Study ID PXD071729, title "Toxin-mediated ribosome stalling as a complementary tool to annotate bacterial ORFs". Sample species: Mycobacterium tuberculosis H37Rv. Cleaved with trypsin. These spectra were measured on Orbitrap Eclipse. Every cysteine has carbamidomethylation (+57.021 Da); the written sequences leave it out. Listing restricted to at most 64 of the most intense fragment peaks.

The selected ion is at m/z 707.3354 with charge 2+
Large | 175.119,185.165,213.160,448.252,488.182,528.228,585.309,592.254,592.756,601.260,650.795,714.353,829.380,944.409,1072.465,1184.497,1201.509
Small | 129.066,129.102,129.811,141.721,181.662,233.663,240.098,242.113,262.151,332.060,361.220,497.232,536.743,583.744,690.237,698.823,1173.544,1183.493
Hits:
1. IVEQDDEHSVSR (99%)
Mods: none
Calculated monoisotopic mass: 1412.6532 Da
Mass error: +2.2 ppm
Explained intensity: 78%
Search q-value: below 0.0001
Source protein: Putative acetolactate synthase small subunit (ilvH, P9WKJ3)
Protein positions: 76-87
Species: Mycobacterium tuberculosis
Measured neutral mass: 1412.656 Da
Stretches of unproven order: none
Interpreted peaks:
- 175.119: y1
- 262.151: y2
- 361.220: y3
- 448.252: y4
- 585.309: y5
- 714.353: y6
- 829.380: y7
- 944.409: y8
- 1072.465: y9
- 1201.509: y10
- 601.260: y10^2
- 650.795: y11^2
- 213.160: b2
- 528.228: y9-NH3^2
- 1183.493: y10-H2O
- 592.254: y10-H2O^2
- 185.165: a2
- 698.823: parent-NH3^2
- 592.756: y10-H2O^2 isotope